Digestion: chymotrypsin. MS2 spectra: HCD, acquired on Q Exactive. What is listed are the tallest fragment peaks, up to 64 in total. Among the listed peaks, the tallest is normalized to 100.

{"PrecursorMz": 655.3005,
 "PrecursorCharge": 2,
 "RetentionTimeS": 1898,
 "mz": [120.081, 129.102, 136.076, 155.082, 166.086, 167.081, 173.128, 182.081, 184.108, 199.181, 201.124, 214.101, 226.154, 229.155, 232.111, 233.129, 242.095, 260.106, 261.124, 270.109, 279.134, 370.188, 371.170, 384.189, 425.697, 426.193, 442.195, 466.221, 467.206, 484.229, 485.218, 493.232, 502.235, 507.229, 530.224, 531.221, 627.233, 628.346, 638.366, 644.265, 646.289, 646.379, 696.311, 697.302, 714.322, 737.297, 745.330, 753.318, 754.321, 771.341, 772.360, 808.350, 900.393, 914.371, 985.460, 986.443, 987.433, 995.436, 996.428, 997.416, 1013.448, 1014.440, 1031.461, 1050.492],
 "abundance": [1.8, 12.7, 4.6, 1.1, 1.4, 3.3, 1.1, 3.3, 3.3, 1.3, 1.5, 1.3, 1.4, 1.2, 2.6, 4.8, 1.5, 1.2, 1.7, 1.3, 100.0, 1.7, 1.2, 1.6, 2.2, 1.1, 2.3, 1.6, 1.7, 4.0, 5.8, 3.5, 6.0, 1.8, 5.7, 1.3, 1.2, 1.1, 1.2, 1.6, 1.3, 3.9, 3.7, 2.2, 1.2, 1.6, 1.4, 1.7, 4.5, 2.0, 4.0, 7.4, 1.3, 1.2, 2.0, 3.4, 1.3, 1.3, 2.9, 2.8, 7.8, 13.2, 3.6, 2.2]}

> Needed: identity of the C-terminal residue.
Tyrosine, symbol Y.

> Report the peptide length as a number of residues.
Number of residues: 11.

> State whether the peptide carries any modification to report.
Yes, this peptide has deamidation on N6.

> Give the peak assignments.
136.076  imm Y
155.082  int. GP
182.081  y(1)
232.111  a(2)
242.095  b(2)-18
260.106  b(2)
261.124  y(2)-18
270.109  int. PN(+0.98)G
279.134  y(2)
370.188  b(3)-18
371.170  b(3)-17
425.697  b(8)-18^2
426.193  b(8)-17^2
442.195  y(3)
484.229  b(4)-18
485.218  b(4)-17
507.229  b(9)-18^2
530.224  int. PN(+0.98)GPY
646.289  prec-18^2
696.311  b(6)-18
697.302  b(6)-17
714.322  b(6)
754.321  b(7)-17
771.341  b(7)
808.350  y(7)
1013.448  b(9)-18
1014.440  b(9)-17
1031.461  b(9)
1050.492  y(9)

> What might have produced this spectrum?
QMKNPN(+0.98)GPYPY - 95%

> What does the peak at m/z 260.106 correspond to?
mz=260.106; ion=b(2); description=the first 2 residues (QM), charge 1+

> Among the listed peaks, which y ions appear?
y1, y2, y3, y7 and y9.

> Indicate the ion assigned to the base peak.
At m/z 279.134: y(2), corresponding to the last 2 residues (PY), charge 1+.

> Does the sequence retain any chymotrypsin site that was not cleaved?
None were missed.